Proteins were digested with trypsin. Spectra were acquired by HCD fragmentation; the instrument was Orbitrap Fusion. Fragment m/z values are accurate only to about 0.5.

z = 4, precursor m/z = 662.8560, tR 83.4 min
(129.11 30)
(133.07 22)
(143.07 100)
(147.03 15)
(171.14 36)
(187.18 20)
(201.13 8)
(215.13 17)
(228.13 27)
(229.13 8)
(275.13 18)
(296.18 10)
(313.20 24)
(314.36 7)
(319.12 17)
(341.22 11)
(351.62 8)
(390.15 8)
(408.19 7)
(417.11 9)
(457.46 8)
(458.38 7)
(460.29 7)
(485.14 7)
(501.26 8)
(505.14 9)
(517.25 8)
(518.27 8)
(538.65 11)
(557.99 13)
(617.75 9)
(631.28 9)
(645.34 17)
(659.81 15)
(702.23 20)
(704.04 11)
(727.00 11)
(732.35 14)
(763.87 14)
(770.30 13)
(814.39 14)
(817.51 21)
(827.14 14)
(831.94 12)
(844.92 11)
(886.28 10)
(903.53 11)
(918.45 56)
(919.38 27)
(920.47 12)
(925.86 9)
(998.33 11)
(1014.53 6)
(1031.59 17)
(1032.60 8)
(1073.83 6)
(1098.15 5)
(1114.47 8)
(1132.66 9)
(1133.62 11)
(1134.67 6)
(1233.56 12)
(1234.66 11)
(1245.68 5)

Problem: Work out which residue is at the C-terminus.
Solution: Lysine (K).

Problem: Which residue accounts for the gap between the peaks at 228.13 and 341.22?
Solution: Difference 113.09, in line with leucine or isoleucine (L/I) (residue mass 113.08).

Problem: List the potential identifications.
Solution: GLGILSLKQQDMMTTLTDAIQDKK
Confidence in the match: 0.99

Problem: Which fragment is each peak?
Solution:
147.03  y1 +K
275.13  y2 +K
390.15  y3 +D
518.27  y4 +Q
631.28  y5 +I
351.62  y6++ +A
817.51  y7 +D
918.45  y8 +T
1031.59  y9 +L
1132.66  y10 +T
1233.56  y11 +T
998.33  y17++
1098.15  y19++ +SL
770.30  y20+++ +L
171.14  b2 +GL
228.13  b3 +G
341.22  b4 +I
129.11  y1-H2O
501.26  y4-NH3
1014.53  y9-NH3
143.07  a2
313.20  a4
919.38  y8 isotope
1032.60  y9 isotope
1234.66  y11 isotope

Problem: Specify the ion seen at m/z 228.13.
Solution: What appears at m/z 228.13 is b3, namely the first 3 residues (GLG), charge 1+.

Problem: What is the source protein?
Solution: EIF-2-alpha kinase activator GCN1 (gcn1.L, A0A1L8I066), residues 1434 to 1457 (not unique: other genes encoding it, 2).

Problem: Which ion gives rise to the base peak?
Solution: The signal at m/z 143.07 corresponds to a2, namely the first 2 residues (GL), charge 1+, minus CO.